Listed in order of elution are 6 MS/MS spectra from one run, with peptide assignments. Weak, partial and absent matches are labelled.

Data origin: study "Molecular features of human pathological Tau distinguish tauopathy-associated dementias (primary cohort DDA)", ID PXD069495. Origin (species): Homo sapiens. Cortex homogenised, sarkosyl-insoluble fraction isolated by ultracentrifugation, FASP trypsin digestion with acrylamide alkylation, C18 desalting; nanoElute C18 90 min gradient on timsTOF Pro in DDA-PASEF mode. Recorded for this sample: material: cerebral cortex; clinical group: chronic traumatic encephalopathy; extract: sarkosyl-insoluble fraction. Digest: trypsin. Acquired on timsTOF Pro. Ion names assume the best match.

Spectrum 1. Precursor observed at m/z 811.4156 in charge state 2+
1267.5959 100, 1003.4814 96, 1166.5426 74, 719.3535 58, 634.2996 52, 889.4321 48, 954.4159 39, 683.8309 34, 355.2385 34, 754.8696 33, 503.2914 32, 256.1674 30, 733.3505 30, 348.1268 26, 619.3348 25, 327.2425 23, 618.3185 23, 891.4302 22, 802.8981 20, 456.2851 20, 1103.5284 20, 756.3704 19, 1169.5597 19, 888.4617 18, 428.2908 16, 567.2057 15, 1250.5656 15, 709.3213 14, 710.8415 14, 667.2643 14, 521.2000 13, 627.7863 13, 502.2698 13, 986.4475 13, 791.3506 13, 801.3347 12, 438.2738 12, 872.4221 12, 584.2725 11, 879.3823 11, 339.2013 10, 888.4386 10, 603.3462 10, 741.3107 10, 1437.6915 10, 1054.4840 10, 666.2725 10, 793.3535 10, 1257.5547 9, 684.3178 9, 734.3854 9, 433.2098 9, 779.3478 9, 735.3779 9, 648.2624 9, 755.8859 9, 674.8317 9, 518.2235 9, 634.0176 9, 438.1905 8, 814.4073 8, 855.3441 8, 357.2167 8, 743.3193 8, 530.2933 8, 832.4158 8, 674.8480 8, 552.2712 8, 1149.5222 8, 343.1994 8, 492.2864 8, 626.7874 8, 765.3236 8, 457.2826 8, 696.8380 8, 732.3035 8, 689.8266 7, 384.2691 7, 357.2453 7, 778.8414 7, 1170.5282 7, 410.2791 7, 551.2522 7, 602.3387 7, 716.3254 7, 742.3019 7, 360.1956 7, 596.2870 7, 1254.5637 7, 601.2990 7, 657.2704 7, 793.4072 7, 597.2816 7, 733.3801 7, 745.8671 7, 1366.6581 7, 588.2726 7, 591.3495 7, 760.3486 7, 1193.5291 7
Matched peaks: 503.2914 is y4; 618.3185 is y5 +N(deam); 733.3505 is y6 +D; 832.4158 is y7 +V; 889.4321 is y8 +G; 1003.4814 is y9 +N; 1166.5426 is y10 +Y; 1267.5959 is y11 +T; 634.2996 is y11(2+); 1366.6581 is y12 +V; 683.8309 is y12(2+); 1437.6915 is y13 +A; 719.3535 is y13(2+); 754.8696 is y14(2+) +A; 256.1674 is b3 +LAA; 355.2385 is b4 +V; 456.2851 is b5 +T; 619.3348 is b6 +Y; 733.3801 is b7 +N; 601.2990 is y5-NH3; 716.3254 is y6-NH3; 814.4073 is y7-H2O; 872.4221 is y8-NH3; 986.4475 is y9-NH3; 1149.5222 is y10-NH3; 1250.5656 is y11-NH3; 674.8317 is y12-H2O(2+); 710.8415 is y13-NH3(2+); 745.8671 is y14-H2O(2+); 438.2738 is b5-H2O; 591.3495 is a6; 802.8981 is precursor-NH3(2+); 343.1994 is int. AAVT
What it could be:
* LAAVTYNGVDN(deam)NKNK - moderate
* LAAVTYNGVDNNKN(deam)K - very low
* LAAVTYNGVDNN(deam)KNK - very low
Same sequence; the site is what is uncertain.

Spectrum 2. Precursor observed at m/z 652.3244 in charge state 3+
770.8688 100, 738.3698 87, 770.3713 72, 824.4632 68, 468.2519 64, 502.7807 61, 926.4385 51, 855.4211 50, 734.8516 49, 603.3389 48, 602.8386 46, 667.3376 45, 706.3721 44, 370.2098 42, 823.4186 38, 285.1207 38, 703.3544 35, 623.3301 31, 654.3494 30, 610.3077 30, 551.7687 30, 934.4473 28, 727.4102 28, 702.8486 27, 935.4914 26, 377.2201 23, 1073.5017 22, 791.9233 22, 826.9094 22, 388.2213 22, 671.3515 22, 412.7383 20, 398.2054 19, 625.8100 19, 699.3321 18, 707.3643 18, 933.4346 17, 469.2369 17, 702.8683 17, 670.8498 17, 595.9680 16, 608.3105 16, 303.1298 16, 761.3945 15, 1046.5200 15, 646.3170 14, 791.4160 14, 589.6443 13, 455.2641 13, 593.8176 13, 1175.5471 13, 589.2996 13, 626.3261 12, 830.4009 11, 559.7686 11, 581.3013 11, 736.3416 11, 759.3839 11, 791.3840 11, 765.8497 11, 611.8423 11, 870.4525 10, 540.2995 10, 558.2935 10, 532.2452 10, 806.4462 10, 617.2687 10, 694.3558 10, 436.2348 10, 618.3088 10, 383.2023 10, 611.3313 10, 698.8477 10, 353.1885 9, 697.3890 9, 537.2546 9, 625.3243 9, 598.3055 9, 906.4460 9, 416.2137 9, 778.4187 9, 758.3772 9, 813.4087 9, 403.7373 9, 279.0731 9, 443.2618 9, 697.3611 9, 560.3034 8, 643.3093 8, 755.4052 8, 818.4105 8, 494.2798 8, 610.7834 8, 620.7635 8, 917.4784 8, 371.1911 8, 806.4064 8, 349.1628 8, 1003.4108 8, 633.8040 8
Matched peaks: 761.3945 is y6; 917.4784 is y7 +R; 633.8040 is y10(2+) +SVM(diox); 699.3321 is y11(2+) +M; 734.8516 is y12(2+) +A; 770.3713 is y13(2+) +A; 826.9094 is y14(2+) +I; 855.4211 is y15(2+) +G; 934.4473 is y17(2+) +GT; 303.1298 is b4; 416.2137 is b5 +I; 558.2935 is b7 +AA; 646.3170 is b13(2+); 697.3890 is y6-CH4SO; 532.2452 is y8-NH3(2+); 581.3013 is y9-H2O(2+); 667.3376 is y11-CH4SO(2+); 702.8486 is y12-CH4SO(2+); 738.3698 is y13-CH4SO(2+); 818.4105 is y14-NH3(2+); 823.4186 is y15-CH4SO(2+); 285.1207 is b4-H2O; 398.2054 is b5-H2O; 469.2369 is b6-H2O; 765.8497 is b15-H2O(2+); 388.2213 is a5; 371.1911 is int. EQI; 383.2023 is int. RPE; 703.3544 is y12-CH4SO(2+) iso1; 770.8688 is y13(2+) iso1
What it could be:
* SGTGIAAMSVM(diox)RPEQIM(ox)K - low
* SGTGIAAM(diox)SVMRPEQIM(ox)K - very low
* SGTGIAAM(ox)SVM(diox)RPEQIMK - very low
Same sequence; the site is what is uncertain.

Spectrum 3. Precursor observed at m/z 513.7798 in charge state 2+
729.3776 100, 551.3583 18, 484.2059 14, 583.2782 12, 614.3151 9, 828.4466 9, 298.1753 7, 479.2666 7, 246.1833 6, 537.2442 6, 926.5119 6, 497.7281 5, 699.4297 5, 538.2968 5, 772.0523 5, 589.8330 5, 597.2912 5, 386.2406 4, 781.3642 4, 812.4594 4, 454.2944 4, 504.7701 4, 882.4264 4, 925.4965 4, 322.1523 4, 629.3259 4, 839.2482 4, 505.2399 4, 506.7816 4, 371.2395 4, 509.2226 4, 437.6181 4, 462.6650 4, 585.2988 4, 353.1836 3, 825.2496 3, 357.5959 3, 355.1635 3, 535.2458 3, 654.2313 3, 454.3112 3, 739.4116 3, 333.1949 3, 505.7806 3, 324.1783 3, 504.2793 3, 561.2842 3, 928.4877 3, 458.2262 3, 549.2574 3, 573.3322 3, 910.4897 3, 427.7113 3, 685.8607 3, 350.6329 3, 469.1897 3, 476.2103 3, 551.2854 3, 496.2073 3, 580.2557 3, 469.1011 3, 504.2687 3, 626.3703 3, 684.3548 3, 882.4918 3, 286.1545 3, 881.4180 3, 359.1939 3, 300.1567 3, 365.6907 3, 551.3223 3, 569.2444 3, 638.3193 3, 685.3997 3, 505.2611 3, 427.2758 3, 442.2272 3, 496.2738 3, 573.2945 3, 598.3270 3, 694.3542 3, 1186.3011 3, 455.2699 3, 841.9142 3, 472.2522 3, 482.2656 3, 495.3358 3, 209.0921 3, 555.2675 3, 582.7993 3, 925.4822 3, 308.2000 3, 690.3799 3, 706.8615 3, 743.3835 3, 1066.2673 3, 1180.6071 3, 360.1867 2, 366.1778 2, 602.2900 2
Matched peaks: 246.1833 is y2 +VK; 504.2687 is y4 +EE; 729.3776 is y6 +PQ; 828.4466 is y7 +V; 925.4965 is y8 +P; 298.1753 is b3 +TPV; 781.3642 is b7; 614.3151 is y5-H2O; 504.7701 is precursor-H2O(2+); 505.2611 is precursor-NH3(2+); 355.1635 is int. PQE; 484.2059 is int. PQEE; 551.2854 is int. PVPQE
What it could be:
* TPVPQEEVK - high
Mods: none | Elemental formula: C45H75N11O16

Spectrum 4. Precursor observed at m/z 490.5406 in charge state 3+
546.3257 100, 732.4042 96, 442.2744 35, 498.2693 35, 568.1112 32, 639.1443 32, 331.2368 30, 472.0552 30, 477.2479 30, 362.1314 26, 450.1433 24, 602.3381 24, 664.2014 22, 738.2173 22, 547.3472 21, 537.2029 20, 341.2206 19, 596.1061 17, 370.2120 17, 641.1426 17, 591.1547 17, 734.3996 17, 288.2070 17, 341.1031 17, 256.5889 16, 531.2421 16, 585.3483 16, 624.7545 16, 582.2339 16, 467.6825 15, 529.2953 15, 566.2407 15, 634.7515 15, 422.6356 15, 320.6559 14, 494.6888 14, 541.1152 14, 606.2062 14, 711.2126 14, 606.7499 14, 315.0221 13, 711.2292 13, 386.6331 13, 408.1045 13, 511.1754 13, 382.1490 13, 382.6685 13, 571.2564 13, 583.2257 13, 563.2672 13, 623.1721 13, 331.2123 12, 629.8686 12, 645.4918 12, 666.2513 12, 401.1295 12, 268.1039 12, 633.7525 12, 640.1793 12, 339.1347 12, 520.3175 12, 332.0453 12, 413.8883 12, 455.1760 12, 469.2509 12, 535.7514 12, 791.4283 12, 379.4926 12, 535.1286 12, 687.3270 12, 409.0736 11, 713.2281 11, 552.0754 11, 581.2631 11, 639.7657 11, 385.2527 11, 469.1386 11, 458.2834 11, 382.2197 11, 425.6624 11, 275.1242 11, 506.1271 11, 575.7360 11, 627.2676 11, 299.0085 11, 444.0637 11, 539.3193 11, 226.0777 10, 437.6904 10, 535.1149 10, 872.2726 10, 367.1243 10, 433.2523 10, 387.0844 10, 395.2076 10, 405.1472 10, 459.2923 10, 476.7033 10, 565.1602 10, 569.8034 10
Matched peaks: 331.2368 is y3 +LAK; 459.2923 is y4 +Q; 546.3257 is y5 +S; 732.4042 is y6 +W; 568.1112 is b4; 639.1443 is b5 +A; 738.2173 is b6 +V; 442.2744 is y4-NH3; 529.2953 is y5-NH3; 639.7657 is y11-NH3(2+)
What it could be:
* C(pam)NEPAVWSQLAK, carrying an iron(III) ion in place of three protons (+52.911 Da) at an undetermined site - high

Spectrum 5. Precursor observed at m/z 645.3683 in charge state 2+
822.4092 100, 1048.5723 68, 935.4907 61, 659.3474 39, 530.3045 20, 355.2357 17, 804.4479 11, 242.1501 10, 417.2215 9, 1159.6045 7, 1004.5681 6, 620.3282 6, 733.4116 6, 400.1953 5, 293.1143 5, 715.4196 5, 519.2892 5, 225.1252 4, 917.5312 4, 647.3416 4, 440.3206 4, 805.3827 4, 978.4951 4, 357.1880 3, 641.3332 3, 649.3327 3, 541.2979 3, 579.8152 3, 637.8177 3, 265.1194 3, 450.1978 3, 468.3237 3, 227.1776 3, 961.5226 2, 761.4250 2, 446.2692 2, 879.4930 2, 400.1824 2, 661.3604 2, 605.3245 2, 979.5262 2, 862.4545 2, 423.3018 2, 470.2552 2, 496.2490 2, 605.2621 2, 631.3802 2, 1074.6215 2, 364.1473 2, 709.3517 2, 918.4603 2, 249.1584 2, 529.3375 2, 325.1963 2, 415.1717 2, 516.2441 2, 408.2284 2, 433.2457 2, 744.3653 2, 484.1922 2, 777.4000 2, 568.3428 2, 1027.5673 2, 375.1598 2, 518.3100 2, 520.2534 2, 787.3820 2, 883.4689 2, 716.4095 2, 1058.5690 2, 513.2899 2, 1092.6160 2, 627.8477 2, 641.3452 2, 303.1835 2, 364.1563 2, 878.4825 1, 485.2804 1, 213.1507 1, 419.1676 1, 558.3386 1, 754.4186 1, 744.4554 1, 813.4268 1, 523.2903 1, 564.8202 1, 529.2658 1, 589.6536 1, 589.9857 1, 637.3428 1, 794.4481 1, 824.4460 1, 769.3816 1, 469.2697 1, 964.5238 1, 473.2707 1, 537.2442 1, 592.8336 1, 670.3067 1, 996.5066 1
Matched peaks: 417.2215 is y3 +NQR; 530.3045 is y4 +I; 659.3474 is y5 +E; 822.4092 is y6 +Y; 935.4907 is y7 +I; 1048.5723 is y8 +I; 242.1501 is b2 +LQ; 355.2357 is b3 +I; 468.3237 is b4 +I; 631.3802 is b5 +Y; 400.1953 is y3-NH3; 641.3332 is y5-H2O; 805.3827 is y6-NH3; 918.4603 is y7-NH3; 1159.6045 is y9-NH3; 579.8152 is y9-H2O(2+); 225.1252 is b2-NH3; 440.3206 is a4; 227.1776 is int. II; 265.1194 is int. YE-CO; 293.1143 is int. YE
What it could be:
* LQIIYEINQR - very high
Mods: none | Elemental formula: C58H96N16O17

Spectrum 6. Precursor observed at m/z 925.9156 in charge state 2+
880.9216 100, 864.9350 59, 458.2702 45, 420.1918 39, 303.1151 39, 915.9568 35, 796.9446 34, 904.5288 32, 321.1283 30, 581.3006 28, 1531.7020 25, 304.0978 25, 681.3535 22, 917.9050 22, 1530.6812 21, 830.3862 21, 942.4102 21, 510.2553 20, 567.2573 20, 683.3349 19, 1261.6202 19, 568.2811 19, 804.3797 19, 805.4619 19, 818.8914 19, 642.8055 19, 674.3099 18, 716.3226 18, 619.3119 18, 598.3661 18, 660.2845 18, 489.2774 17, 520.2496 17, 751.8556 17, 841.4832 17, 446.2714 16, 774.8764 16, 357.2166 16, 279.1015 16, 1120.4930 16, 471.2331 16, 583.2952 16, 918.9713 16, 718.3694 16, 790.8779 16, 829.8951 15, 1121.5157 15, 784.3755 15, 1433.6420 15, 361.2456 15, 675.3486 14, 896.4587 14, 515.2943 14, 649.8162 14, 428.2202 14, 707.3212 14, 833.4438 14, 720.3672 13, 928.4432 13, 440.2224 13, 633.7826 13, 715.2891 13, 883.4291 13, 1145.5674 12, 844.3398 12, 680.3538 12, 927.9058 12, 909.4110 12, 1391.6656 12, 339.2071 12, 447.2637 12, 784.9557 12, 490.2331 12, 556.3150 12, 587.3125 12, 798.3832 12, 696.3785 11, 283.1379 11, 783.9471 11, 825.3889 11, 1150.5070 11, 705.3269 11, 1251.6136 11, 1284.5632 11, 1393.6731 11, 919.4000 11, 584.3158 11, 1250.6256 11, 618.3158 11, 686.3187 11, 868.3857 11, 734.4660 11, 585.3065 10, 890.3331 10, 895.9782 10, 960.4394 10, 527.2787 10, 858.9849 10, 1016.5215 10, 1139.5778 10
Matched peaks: 321.1283 is y2 +QC(pam); 420.1918 is y3 +V; 567.2573 is y4 +F; 909.4110 is y8; 283.1379 is b3 +GPQ; 680.3538 is b6 +LFH; 942.4102 is b8 +M(ox)D; 1284.5632 is b12; 716.3226 is b13(2+) +F; 1530.6812 is b14 +V; 829.8951 is b15(2+) +Q; 304.0978 is y2-NH3; 707.3212 is y6-H2O; 633.7826 is b12-H2O(2+)
What it could be:
* GPQLFHM(ox)DPSGTFVQC(pam) - moderate